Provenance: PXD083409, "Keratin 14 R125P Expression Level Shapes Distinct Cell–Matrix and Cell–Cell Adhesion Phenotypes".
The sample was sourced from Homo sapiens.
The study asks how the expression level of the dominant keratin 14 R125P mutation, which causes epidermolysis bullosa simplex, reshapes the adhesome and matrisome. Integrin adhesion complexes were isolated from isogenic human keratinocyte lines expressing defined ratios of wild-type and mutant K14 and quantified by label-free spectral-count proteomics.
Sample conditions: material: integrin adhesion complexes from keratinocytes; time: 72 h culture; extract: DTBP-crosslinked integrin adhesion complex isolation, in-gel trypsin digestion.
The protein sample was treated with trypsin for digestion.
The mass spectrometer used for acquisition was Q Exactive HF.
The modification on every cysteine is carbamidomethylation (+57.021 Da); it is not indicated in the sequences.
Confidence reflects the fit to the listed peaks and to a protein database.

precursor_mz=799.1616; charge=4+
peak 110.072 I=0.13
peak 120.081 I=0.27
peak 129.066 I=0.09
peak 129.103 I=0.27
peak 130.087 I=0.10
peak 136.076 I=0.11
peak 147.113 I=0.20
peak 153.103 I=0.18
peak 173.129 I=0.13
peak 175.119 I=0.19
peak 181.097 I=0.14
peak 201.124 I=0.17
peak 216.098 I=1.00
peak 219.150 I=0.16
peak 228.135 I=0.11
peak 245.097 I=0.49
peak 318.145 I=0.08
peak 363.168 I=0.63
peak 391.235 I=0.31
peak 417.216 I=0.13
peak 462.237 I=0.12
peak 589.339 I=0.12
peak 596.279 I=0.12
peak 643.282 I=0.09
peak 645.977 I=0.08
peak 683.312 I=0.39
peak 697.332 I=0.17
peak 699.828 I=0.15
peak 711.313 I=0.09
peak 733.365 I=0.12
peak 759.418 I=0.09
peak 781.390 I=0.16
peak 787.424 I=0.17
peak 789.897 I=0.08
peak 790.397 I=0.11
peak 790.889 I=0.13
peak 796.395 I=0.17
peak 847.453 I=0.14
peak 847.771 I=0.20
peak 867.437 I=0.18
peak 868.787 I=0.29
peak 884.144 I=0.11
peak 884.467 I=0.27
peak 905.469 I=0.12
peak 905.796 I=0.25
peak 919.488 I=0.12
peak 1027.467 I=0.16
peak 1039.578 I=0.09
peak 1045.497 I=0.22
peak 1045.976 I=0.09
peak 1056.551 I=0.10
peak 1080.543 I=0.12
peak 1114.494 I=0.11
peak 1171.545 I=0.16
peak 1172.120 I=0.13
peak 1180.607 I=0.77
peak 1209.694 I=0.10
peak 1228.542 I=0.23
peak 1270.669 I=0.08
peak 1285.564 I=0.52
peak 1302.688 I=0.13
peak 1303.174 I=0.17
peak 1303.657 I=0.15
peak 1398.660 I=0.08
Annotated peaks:
y1 +K 147.113
y3 +PF 391.235
y5 +PT 589.339
y8 +TTQ 919.488
y9 +H 1056.551
y22++ 1180.607
y22+++ 787.424
y24++ +PM(ox) 1302.688
y24+++ 868.787
b2 +TN 216.098
b3 +F 363.168
b4 +V 462.237
y1-H2O 129.103
y1-NH3 130.087
y16-NH3++ 867.437
y22-NH3++ 1172.120
y24-CH4SO++ 1270.669
imm. H 110.072
imm. F 120.081
Candidate: TNFVQPM(ox)PGEGLRPSLPTQAHTTQPTPFK, 0.90
Elemental formula: C142H221N39O43S
Precursor mass error: +4.6 ppm
Explained intensity: 41%
Bond coverage: 10 of 28
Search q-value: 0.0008
From protein: E3 SUMO-protein ligase RanBP2 (RANBP2, P49792)
Neutral mass: 3192.617 Da
Residues the ladder does not order: T1-N2, P6-M7, P8-A20, T22-Q24, P25-T26, P27-F28